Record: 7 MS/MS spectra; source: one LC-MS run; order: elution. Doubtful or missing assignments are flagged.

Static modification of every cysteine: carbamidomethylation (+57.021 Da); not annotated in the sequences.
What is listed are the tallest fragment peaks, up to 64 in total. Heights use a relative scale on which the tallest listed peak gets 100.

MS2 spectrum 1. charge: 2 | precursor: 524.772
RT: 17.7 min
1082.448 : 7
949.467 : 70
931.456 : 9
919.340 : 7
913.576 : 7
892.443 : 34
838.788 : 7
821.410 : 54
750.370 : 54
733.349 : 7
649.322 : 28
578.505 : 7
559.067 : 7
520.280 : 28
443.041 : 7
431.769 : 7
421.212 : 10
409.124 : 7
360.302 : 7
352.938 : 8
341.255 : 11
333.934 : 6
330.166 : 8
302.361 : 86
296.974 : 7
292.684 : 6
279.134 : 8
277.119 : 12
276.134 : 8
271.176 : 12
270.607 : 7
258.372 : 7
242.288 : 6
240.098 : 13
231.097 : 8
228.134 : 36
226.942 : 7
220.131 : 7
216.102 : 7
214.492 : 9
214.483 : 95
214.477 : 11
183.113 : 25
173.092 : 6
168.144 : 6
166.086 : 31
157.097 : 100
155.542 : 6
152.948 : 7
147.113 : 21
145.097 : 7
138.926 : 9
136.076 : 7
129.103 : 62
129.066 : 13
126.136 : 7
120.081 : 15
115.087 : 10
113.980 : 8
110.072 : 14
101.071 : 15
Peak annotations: {"y1": 147.113, "y3": 421.212, "y4": 520.280, "y5": 649.322, "y6": 750.370, "y7": 821.410, "y8": 892.443, "y9": 949.467, "b2": 157.097, "b3": 228.134, "y6-NH3": 733.349, "y9-H2O": 931.456, "a2": 129.103, "GA-CO internal": 101.071, "GA internal": 129.066, "AT-CO internal": 145.097, "AT internal": 173.092, "TE internal": 231.097, "TEV internal": 330.166}
Match: VGAATEVE(+14.02)MK
Confidence: 0.85
Explained intensity: 51%; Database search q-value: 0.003

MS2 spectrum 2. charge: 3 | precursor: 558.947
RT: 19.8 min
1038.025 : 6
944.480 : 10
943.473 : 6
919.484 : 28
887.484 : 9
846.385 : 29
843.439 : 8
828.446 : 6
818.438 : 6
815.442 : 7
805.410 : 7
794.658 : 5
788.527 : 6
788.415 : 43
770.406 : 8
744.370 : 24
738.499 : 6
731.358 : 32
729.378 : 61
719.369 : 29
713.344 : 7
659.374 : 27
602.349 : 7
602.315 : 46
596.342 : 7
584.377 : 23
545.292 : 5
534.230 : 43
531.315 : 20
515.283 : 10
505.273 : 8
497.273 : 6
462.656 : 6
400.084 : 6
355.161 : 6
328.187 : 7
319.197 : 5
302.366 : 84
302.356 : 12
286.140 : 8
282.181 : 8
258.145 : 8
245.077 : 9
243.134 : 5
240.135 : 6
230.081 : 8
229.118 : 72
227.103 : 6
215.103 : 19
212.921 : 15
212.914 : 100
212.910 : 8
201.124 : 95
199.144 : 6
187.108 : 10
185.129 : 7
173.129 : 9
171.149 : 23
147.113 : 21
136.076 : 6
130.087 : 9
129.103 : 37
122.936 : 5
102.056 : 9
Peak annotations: {"y1": 147.113, "y3": 319.197, "y5": 545.292, "y6": 602.315, "y7": 731.358, "y8": 846.385, "b5": 515.283, "b5^2": 258.145, "b7": 729.378, "b8": 828.446, "b9": 943.473, "y1-H2O": 129.103, "y1-NH3": 130.087, "y2-NH3": 201.124, "y7-H2O": 713.344, "b5-H2O": 497.273, "b6-H2O": 596.342, "GDI internal": 286.140, "Imm-E": 102.056, "b9 iso1": 944.480}
Match: KGDITVDVDEGPETAK selected as M+1
Confidence: 0.99
Explained intensity: 35%; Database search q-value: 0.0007

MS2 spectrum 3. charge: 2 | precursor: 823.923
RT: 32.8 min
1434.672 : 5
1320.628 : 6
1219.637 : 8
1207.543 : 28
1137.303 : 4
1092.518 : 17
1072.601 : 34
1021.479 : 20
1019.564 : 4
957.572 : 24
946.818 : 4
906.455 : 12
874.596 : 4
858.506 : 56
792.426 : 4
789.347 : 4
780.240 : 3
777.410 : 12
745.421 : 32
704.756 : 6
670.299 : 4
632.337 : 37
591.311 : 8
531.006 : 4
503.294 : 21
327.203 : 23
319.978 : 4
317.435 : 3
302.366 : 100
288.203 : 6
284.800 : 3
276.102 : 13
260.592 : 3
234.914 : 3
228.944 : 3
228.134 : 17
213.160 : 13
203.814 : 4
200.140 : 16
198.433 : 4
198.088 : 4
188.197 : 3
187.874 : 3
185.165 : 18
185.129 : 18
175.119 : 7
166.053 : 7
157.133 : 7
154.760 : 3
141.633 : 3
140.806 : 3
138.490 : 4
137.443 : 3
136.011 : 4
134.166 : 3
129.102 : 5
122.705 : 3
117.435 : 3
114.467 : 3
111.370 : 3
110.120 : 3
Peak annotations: {"y1": 175.119, "y2": 288.203, "y5": 591.311, "y7": 777.410, "y8": 906.455, "y9": 1021.479, "y10": 1092.518, "y11": 1207.543, "y12": 1320.628, "y13": 1434.672, "b2": 213.160, "b3": 327.203, "a2": 185.165}
Match: VLNLDADESVSSELR
Confidence: 0.90
Explained intensity: 25%; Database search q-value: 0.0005

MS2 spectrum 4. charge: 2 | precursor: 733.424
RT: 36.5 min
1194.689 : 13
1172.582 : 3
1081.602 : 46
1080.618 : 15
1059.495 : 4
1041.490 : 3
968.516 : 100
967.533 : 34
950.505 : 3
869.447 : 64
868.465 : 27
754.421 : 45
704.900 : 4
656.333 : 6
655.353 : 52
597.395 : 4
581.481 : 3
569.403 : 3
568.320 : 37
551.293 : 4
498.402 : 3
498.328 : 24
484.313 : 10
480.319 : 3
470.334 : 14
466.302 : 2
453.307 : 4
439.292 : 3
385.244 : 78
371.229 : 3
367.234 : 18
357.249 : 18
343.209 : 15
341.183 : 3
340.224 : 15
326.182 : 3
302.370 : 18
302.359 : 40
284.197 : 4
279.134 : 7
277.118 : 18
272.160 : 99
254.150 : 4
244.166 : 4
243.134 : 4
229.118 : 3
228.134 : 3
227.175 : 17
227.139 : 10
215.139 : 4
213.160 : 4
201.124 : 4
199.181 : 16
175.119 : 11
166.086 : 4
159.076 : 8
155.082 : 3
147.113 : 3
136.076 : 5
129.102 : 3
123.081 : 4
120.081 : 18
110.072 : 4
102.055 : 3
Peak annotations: {"y1": 175.119, "y3": 343.209, "y5": 568.320, "y6": 655.353, "y7": 754.421, "y8": 869.447, "y9": 968.516, "y10": 1081.602, "y11": 1194.689, "b2": 159.076, "b3": 272.160, "b4": 385.244, "b5": 498.328, "b6": 597.395, "y3-NH3": 326.182, "y5-NH3": 551.293, "y9-H2O": 950.505, "b3-H2O": 254.150, "b4-H2O": 367.234, "b5-H2O": 480.319, "a3": 244.166, "a4": 357.249, "a5": 470.334, "a6": 569.403, "IL-CO internal": 199.181, "IV internal": 213.160, "IL internal": 227.175, "GIL internal": 284.197}
Match: TGILIVN(+0.98)VSPQPAR
Confidence: 0.99
Explained intensity: 70%; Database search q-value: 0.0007

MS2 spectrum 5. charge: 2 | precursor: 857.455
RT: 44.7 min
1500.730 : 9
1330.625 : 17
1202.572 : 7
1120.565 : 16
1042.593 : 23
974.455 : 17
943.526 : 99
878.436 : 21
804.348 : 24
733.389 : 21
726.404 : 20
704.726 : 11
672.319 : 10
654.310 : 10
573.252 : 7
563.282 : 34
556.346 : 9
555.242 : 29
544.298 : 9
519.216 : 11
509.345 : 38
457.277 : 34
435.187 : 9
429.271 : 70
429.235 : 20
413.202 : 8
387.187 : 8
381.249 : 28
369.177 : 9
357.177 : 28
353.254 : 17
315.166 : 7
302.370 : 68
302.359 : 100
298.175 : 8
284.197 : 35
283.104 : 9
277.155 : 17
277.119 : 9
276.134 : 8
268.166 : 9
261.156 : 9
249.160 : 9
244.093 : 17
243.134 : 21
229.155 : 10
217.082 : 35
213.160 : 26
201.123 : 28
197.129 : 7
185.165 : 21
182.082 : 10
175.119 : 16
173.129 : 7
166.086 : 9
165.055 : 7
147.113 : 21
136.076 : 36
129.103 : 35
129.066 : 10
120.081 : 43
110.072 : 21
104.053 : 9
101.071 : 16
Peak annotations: {"y1": 175.119, "y5": 519.216, "y8": 804.348, "y10": 974.455, "y12": 1202.572, "y14": 1330.625, "y16": 1500.730, "b2": 213.160, "b3": 284.197, "a2": 185.165}
Match: VIAVGADIGIGLDGDGDR selected as M+1
Confidence: 0.40
Also possible: VLAVGADIGIGLDGDGDR selected as M+1 - 0.40

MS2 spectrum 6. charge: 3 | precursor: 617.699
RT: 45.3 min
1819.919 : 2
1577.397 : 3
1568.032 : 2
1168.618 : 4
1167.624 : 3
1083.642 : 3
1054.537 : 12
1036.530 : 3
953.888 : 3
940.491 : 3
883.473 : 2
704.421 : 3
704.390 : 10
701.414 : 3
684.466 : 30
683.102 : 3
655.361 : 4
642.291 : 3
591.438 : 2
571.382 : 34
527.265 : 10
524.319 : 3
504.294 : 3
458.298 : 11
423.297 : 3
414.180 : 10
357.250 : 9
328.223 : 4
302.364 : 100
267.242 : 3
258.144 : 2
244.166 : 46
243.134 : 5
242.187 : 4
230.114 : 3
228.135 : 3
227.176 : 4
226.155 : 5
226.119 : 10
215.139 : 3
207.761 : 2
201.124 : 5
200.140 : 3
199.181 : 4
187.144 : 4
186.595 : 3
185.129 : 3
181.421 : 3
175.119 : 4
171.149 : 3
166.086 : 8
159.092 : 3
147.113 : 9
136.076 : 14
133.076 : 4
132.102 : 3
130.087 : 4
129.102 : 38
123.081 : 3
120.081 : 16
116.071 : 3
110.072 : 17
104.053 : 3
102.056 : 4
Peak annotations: {"y1": 147.113, "y2": 244.166, "y3": 357.250, "y4": 458.298, "y5": 571.382, "y6": 684.466, "y10": 1083.642, "b2": 242.187, "b5": 524.319, "b6": 655.361, "b8": 883.473, "b9": 940.491, "b10": 1054.537, "b11": 1167.624, "y1-H2O": 129.102, "y1-NH3": 130.087, "y2-H2O": 226.155, "b10-H2O": 1036.530, "LIT internal": 328.223, "PQGM internal": 414.180, "PQGMI internal": 527.265, "PQGMID internal": 642.291, "Imm-M": 104.053, "b11 iso1": 1168.618}
Match: KLPQGMIDGNLLITLPK
Confidence: 0.99
Explained intensity: 48%; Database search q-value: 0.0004

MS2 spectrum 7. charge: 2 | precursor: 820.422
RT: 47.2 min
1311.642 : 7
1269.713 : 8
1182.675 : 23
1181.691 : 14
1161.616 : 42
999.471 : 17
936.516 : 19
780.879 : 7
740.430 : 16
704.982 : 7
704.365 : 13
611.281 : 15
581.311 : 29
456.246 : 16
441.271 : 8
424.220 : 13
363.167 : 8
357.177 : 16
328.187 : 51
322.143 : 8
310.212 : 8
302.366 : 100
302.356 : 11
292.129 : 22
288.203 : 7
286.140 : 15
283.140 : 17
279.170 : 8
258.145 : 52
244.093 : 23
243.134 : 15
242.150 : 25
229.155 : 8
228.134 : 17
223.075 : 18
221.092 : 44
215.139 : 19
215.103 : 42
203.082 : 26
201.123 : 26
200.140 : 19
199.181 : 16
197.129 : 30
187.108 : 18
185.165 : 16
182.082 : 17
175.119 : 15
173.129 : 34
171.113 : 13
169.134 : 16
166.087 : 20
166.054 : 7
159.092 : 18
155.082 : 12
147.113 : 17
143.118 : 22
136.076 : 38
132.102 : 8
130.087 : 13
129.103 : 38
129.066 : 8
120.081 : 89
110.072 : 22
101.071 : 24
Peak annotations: {"y1": 147.113, "y3": 424.220, "y8": 999.471, "y11": 1311.642, "b2": 215.103, "b3": 328.187, "b4": 441.271, "y1-H2O": 129.103, "y1-NH3": 130.087, "a2": 187.108, "Imm-Q": 101.071, "Imm-F": 120.081, "Imm-Y": 136.076, "Imm-W": 159.092}
Match: DVIIQAGAWFNNYK selected as M+1
Confidence: 0.65

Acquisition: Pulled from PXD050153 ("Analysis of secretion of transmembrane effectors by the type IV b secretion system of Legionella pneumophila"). Organism: Legionella pneumophila. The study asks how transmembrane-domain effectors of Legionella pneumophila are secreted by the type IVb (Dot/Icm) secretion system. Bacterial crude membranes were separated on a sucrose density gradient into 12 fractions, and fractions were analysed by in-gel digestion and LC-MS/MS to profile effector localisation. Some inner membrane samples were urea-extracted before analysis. Digestion: trypsin. The fragmentation method was HCD, and the measurements were made on Q Exactive.